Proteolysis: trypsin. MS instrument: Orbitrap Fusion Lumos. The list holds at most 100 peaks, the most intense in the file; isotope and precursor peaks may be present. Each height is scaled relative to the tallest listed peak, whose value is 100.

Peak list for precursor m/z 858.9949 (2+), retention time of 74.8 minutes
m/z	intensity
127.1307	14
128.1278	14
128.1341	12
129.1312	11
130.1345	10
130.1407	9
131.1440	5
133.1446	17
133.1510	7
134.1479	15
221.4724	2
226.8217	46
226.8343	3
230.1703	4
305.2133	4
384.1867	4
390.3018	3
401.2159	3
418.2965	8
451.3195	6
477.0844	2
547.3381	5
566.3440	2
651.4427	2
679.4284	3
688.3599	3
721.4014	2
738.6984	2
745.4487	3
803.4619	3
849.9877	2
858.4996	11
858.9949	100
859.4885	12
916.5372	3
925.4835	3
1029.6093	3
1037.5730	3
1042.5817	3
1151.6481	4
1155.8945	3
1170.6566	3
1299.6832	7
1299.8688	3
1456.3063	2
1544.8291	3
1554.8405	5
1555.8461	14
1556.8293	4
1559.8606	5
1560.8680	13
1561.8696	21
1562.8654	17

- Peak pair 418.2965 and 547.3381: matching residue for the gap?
  It works out to 129.0416, which fits glutamate (E) (residue mass 129.0426).

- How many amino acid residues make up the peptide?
  Peptide length = 13 residues.

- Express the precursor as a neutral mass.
  That works out to 1715.975 Da: (m/z − 1.00728) × 2.

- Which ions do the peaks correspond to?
    401.2159 y3 +PER
  688.3599 y6 +SLS
  1042.5817 y10
  1299.6832 y12 +EQ
  418.2965 b1 +(+304.21)-L
  547.3381 b2 +E
  803.4619 b5 +QGA
  916.5372 b6 +I
  1029.6093 b7 +L
  384.1867 y3-NH3
  390.3018 a1
  849.9877 precursor-H2O²⁺
  858.9949 precursor²⁺
  305.2133 cleaved tag
  127.1307 reporter ion
  128.1278 reporter ion
  128.1341 reporter ion
  129.1312 reporter ion
  130.1345 reporter ion
  130.1407 reporter ion
  131.1440 reporter ion
  133.1446 reporter ion
  133.1510 reporter ion
  134.1479 reporter ion

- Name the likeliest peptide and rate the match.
  (+304.21)-LEQGAILSLSPER (confident)

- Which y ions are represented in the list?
  y3, y6, y10 and y12.

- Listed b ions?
  b1, b2, b5, b6 and b7.

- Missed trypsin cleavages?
  It has none.

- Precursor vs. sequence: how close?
  Error in ppm: +0.6 (calculated m/z 858.9944).